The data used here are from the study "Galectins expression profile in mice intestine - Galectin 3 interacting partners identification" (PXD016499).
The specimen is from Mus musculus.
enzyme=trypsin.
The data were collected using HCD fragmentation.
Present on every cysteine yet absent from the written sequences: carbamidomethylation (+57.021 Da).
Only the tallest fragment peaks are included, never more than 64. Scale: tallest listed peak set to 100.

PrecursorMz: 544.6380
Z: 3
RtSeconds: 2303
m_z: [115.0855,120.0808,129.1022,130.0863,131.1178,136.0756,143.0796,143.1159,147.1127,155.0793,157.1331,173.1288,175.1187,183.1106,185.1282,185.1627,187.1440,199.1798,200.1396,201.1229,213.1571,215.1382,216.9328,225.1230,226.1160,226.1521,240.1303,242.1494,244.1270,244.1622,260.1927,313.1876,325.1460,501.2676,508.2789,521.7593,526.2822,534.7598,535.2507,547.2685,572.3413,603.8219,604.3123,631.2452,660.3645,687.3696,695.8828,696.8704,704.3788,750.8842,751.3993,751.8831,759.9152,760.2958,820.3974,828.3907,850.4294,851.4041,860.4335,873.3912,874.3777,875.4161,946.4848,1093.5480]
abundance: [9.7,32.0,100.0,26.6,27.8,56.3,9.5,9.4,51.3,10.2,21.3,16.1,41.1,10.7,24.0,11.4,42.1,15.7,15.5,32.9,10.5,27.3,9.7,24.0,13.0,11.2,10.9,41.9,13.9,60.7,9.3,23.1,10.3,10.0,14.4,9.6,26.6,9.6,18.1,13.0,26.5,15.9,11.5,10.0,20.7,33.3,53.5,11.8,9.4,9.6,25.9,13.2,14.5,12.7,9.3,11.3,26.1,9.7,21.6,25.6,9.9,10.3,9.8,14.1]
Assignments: 147.1127: y1 +K; 244.1622: y2 +P; 572.3413: y5 +AEK; 687.3696: y6 +N[Deamidated]; 850.4294: y7 +Y; 1093.5480: y9 +DK; 603.8219: y10++ +L; 660.3645: y11++ +L; 695.8828: y12++ +A; 759.9152: y13++ +Q; 242.1494: b2 +IQ; 313.1876: b3 +A; 129.1022: y1-H2O; 130.0863: y1-NH3; 751.3993: y13-NH3++; 225.1230: b2-NH3; 136.0756: Imm-Y
Best match: IQALLDKYN[Deamidated]AEKPK
Confidence in the match: secure
Modified residues: deamidation on N9
Elemental formula: C74H122N18O23
Theoretical neutral mass: 1630.8930 Da
Mass error: -0.5 ppm
Cleavages seen: 10 of 13
Organism: Mus musculus
Observed mass: 1630.892 Da
Order not fixed by the main ion series: D6-K7, A10-K12